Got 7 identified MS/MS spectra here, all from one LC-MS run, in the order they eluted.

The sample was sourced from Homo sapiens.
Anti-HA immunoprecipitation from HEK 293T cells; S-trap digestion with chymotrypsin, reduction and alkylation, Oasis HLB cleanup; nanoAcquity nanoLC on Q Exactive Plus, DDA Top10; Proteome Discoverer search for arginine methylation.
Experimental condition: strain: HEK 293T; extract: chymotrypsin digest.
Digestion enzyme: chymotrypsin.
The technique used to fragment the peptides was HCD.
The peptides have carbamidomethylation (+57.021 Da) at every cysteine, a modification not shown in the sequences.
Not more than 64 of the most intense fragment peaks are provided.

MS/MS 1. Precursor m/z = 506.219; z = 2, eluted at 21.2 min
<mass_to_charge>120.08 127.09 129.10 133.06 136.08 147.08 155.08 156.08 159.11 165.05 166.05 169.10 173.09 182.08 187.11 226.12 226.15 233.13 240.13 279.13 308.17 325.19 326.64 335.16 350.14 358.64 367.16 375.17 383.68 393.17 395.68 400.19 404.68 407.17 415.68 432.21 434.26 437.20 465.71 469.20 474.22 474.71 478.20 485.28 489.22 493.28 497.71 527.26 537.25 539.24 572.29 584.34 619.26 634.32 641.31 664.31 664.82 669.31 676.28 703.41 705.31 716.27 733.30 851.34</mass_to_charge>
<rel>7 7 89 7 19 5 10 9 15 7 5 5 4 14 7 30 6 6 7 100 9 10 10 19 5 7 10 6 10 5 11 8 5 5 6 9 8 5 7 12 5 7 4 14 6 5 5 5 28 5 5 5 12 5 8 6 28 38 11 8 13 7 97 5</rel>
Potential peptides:
1) GGSRNM[Oxidation]GGPY | 0.90
Peaks accounted for: 182.08 (y_1) | 279.13 (y_2) | 393.17 (y_4) | 619.26 (b_6) | 676.28 (b_7) | 733.30 (b_8) | 367.16 (b_8++) | 415.68 (b_9++) | 375.17 (y_4-H2O) | 469.20 (y_9-NH3++) | 669.31 (b_8-CH4SO) | 716.27 (b_8-NH3) | 358.64 (b_8-NH3++) | 407.17 (b_9-NH3++) | 705.31 (a_8) | 474.22 (precursor-CH4SO++) | 497.71 (precursor-NH3++) | 136.08 (imm Y)

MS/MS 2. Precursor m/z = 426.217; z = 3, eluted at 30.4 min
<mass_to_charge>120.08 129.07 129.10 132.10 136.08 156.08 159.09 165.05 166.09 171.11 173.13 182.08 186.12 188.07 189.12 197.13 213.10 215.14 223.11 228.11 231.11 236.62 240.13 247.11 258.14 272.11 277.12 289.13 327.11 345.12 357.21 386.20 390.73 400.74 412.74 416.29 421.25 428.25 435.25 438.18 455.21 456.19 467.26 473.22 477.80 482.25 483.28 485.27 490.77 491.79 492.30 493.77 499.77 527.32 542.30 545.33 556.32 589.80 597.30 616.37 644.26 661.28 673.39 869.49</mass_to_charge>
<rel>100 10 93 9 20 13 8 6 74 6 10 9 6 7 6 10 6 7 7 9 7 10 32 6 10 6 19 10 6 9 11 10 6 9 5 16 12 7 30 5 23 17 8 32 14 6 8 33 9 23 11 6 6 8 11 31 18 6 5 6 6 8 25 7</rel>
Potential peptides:
1) KCPSMGAEKVGL | 0.99
Peaks accounted for: 132.10 (y_1) | 189.12 (y_2) | 416.29 (y_4) | 545.33 (y_5) | 616.37 (y_6) | 673.39 (y_7) | 289.13 (b_2) | 473.22 (b_4) | 661.28 (b_6) | 171.11 (y_2-H2O) | 527.32 (y_5-H2O) | 272.11 (b_2-NH3) | 455.21 (b_4-H2O) | 456.19 (b_4-NH3) | 228.11 (b_4-H2O++) | 644.26 (b_6-NH3) | 327.11 (int. CPS-H2O) | 345.12 (int. CPS) | 357.21 (int. EKV) | 386.20 (int. GAEK) | 428.25 (int. AEKV)

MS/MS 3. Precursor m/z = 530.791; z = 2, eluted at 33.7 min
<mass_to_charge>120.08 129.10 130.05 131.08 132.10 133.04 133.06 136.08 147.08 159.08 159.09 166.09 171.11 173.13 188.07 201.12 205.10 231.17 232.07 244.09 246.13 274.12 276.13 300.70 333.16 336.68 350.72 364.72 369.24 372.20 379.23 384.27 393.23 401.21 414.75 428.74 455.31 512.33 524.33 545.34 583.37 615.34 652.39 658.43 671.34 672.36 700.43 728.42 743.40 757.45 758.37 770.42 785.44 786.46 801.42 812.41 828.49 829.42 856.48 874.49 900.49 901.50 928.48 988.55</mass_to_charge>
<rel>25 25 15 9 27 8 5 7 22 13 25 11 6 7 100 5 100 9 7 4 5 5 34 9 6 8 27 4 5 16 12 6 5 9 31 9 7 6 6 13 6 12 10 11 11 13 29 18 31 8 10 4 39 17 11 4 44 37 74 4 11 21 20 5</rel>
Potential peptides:
1) RKVACIGAW | 0.99
Peaks accounted for: 205.10 (y_1) | 276.13 (y_2) | 333.16 (y_3) | 384.27 (b_3) | 455.31 (b_4) | 615.34 (b_5) | 728.42 (b_6) | 364.72 (b_6++) | 785.44 (b_7) | 393.23 (b_7++) | 856.48 (b_8) | 428.74 (b_8++) | 700.43 (a_6) | 757.45 (a_7) | 828.49 (a_8) | 133.04 (imm C(cam)) | 159.09 (imm W)

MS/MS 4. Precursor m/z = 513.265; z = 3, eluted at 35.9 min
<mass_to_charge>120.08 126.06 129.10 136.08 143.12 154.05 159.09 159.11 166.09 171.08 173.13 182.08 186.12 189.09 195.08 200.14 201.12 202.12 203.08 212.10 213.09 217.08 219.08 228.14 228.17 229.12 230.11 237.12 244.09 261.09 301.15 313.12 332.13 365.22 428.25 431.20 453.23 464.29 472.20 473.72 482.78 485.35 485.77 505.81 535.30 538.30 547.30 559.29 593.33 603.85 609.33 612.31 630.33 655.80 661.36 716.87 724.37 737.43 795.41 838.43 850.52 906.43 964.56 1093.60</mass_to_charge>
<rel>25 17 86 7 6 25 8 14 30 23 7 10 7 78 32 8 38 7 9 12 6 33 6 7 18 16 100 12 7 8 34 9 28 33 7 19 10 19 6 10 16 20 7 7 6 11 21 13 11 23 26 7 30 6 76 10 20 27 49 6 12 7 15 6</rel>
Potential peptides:
1) SEDLENLKTRVAY | 0.99
Peaks accounted for: 182.08 (y_1) | 609.33 (y_5) | 737.43 (y_6) | 850.52 (y_7) | 964.56 (y_8) | 482.78 (y_8++) | 1093.60 (y_9) | 547.30 (y_9++) | 603.85 (y_10++) | 661.36 (y_11++) | 217.08 (b_2) | 538.30 (y_9-H2O++) | 716.87 (y_12-H2O++) | 189.09 (a_2) | 472.20 (int. DLEN) | 136.08 (imm Y)

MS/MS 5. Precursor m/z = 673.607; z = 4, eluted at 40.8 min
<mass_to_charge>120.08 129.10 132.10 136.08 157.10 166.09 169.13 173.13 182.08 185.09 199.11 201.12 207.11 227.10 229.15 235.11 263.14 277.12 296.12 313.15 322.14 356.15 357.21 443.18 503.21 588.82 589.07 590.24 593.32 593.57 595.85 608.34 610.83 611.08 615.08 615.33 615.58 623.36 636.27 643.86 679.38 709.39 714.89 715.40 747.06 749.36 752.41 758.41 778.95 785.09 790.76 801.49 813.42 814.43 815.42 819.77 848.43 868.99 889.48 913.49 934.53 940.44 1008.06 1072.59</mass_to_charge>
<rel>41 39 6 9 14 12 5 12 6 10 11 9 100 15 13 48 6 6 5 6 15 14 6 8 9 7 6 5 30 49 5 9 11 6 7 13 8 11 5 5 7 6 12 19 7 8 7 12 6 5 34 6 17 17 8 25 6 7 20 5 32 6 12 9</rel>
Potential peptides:
1) SFSPEEFPTLKAAGGQDKAGKEKGVL | 0.90
Peaks accounted for: 132.10 (y_1) | 801.49 (y_8) | 643.86 (y_13++) | 679.38 (y_14++) | 714.89 (y_15++) | 778.95 (y_16++) | 934.53 (y_19++) | 623.36 (y_19+++) | 1008.06 (y_20++) | 1072.59 (y_21++) | 715.40 (y_21+++) | 758.41 (y_22+++) | 790.76 (y_23+++) | 593.32 (y_23++++) | 819.77 (y_24+++) | 615.08 (y_24++++) | 235.11 (b_2) | 322.14 (b_3) | 357.21 (y_7-NH3++) | 207.11 (a_2) | 129.10 (int. GV-CO) | 157.10 (int. GV) | 185.09 (int. SP) | 199.11 (int. PT) | 227.10 (int. PE) | 277.12 (int. EF) | 356.15 (int. PEE) | 443.18 (int. SPEE) | 503.21 (int. PEEF) | 120.08 (imm F) | 593.57 (y_23++++ M+1) | 615.33 (y_24++++ M+1) | 615.58 (y_24++++ M+2)

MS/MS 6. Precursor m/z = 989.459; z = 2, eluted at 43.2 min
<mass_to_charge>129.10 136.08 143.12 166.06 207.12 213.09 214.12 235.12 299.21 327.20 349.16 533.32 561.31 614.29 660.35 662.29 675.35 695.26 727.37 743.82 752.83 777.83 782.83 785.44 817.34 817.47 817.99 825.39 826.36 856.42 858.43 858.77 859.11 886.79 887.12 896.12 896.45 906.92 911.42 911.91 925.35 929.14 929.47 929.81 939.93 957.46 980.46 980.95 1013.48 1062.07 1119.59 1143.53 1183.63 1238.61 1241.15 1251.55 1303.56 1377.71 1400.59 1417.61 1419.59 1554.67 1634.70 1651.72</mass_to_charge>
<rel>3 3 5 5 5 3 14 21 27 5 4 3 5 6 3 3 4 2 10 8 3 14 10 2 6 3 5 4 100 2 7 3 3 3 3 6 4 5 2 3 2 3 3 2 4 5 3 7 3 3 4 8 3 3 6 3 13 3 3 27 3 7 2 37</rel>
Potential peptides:
1) VGGIPHNCGETELREYF | 0.99
Peaks accounted for: 614.29 (y_4) | 727.37 (y_5) | 856.42 (y_6) | 957.46 (y_7) | 1143.53 (y_9) | 1303.56 (y_10) | 1417.61 (y_11) | 1554.67 (y_12) | 777.83 (y_12++) | 1651.72 (y_13) | 826.36 (y_13++) | 911.42 (y_15++) | 939.93 (y_16++) | 214.12 (b_3) | 327.20 (b_4) | 561.31 (b_6) | 675.35 (b_7) | 1251.55 (b_12) | 825.39 (b_15++) | 906.92 (b_16++) | 1400.59 (y_11-NH3) | 1634.70 (y_13-NH3) | 129.10 (a_2) | 299.21 (a_4) | 533.32 (a_6) | 980.46 (precursor-H2O++) | 980.95 (precursor-NH3++) | 207.12 (int. PH-CO) | 235.12 (int. PH) | 349.16 (int. PHN) | 695.26 (int. PHNCGE) | 136.08 (imm Y) | 911.91 (y_15++ M+1)

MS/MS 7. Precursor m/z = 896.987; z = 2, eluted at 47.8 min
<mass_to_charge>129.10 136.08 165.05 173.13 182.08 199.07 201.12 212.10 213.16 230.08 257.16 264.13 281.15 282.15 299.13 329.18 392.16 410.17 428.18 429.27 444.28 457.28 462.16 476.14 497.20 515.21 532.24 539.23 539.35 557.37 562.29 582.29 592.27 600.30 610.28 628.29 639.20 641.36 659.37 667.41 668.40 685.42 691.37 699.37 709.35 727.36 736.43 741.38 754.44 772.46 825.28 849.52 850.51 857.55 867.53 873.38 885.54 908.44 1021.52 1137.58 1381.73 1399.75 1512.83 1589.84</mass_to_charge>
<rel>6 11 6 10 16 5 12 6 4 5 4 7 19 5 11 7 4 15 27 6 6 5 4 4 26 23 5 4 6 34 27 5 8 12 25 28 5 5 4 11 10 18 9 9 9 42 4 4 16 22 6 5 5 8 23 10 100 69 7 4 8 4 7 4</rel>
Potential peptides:
1) SLQKTTLIPGGSESLVY | 0.99
Peaks accounted for: 182.08 (y_1) | 281.15 (y_2) | 908.44 (y_9) | 1021.52 (y_10) | 201.12 (b_2) | 329.18 (b_3) | 457.28 (b_4) | 659.37 (b_6) | 772.46 (b_7) | 885.54 (b_8) | 1399.75 (b_14) | 1512.83 (b_15) | 641.36 (b_6-H2O) | 754.44 (b_7-H2O) | 867.53 (b_8-H2O) | 1381.73 (b_14-H2O) | 691.37 (b_14-H2O++) | 173.13 (a_2) | 212.10 (int. PGG) | 213.16 (int. LV) | 257.16 (int. QK) | 299.13 (int. PGGS) | 428.18 (int. PGGSE) | 429.27 (int. TTLI) | 444.28 (int. KTTL) | 515.21 (int. PGGSES) | 136.08 (imm Y)